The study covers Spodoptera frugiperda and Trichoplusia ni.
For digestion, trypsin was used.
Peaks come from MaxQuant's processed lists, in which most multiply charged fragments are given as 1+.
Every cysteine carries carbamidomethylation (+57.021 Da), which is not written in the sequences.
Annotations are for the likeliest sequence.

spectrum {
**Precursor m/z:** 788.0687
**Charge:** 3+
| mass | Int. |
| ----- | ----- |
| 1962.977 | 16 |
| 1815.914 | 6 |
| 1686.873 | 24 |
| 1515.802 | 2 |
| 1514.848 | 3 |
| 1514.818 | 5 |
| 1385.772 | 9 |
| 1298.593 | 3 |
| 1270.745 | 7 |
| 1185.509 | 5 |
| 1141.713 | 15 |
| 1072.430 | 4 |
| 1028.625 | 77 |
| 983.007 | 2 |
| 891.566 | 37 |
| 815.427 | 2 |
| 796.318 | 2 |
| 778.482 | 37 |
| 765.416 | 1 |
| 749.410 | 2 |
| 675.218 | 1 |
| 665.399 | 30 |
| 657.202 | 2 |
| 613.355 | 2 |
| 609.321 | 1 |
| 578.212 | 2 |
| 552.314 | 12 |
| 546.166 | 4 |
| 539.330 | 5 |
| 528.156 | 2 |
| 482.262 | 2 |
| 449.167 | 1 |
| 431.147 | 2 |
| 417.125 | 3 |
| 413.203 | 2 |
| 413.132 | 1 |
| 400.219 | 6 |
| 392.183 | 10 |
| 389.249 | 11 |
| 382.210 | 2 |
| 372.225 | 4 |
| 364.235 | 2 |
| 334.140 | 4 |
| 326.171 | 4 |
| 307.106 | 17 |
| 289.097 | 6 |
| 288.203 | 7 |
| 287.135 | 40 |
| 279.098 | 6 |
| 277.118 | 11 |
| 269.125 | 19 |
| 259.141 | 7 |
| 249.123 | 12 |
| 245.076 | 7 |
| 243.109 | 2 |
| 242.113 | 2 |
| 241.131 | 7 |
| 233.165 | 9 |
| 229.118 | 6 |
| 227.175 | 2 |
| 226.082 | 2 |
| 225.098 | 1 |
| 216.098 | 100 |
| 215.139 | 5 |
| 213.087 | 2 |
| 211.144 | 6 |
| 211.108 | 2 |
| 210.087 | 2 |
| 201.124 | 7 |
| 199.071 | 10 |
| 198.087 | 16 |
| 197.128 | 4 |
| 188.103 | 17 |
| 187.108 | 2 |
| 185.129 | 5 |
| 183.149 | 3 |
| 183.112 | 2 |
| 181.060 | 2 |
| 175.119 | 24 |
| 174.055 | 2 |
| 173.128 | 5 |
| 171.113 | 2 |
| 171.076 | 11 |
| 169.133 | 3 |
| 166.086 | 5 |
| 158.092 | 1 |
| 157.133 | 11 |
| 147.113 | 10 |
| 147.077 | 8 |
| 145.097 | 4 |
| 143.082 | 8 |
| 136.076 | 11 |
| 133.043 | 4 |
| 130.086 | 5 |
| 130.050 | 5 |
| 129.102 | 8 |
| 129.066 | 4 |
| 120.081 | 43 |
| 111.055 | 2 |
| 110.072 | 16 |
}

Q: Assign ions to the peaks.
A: 216.098 = b_2, 1028.625 = y_8, 120.081 = imm F, 287.135 = b_3, 778.482 = y_6, 891.566 = y_7, 665.399 = y_5, 1686.873 = y_14, 175.119 = y_1, 269.125 = b_3-H2O, 188.103 = a_2, 110.072 = imm H, 198.087 = b_2-H2O, 1962.977 = y_16, 1141.713 = y_9, 552.314 = y_4, 249.123 = FE-CO internal, 277.118 = FE internal, 136.076 = imm Y, 389.249 = y_3, 157.133 = AI-CO internal, 199.071 = b_2-NH3, 1385.772 = y_11, 288.203 = y_2, 259.141 = a_3, 245.076 = DE internal, 1270.745 = y_10, 400.219 = b_4, 1815.914 = y_15, 185.129 = AI internal, 215.139 = TL internal, 1514.818 = y_12, 334.140 = FEG internal, 372.225 = y_3-NH3, 197.128 = TL-H2O internal, 417.125 = GDED internal, 227.175 = LI internal, 364.235 = IHL internal, 815.427 = y_13++, 382.210 = b_4-H2O, 449.167 = FEGD internal, 158.092 = y_1-NH3

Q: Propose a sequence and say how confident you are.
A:
1) NTAIFEGDEDEIHLILYTLR - 99%

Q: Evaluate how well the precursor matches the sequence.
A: The calculated value is m/z 788.0690, and the resulting error is -0.4 ppm.

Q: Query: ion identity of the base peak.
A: Ion b_2 is the peak at m/z 216.098: the first 2 residues (NT), charge 1+.

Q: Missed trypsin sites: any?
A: It has none.

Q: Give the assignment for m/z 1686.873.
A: m/z 1686.873 is y_14: the last 14 residues (GDEDEIHLILYTLR), charge 1+.